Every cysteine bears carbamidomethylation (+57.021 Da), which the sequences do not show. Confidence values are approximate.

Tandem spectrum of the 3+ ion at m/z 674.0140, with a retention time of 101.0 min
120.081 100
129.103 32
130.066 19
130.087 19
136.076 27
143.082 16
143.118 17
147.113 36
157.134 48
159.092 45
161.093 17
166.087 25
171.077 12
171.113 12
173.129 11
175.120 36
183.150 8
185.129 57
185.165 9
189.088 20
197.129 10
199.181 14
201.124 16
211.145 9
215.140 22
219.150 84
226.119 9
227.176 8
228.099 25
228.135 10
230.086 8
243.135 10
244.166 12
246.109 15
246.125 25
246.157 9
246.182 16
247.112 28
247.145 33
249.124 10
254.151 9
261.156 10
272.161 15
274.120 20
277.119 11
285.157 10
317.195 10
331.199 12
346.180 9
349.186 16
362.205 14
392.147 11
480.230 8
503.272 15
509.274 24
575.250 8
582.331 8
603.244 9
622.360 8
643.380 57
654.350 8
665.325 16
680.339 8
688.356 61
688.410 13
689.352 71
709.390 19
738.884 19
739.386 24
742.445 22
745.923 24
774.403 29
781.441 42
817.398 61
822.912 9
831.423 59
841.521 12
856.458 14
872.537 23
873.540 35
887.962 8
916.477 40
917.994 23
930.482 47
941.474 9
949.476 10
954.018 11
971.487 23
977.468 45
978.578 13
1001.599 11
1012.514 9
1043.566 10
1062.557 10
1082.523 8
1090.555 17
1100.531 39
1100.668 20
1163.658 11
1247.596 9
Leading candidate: no peptide assigned
Neutral mass: 2019.020 Da

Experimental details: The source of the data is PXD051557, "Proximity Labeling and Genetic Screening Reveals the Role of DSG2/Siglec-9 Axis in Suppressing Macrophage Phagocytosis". This one is from Homo sapiens. The sample: strain: A375 melanoma cell line; material: cells; extract: streptavidin enrichment of biotinylated proteins. The digestion used trypsin. The fragmentation method was HCD, and the measurements were made on Q Exactive.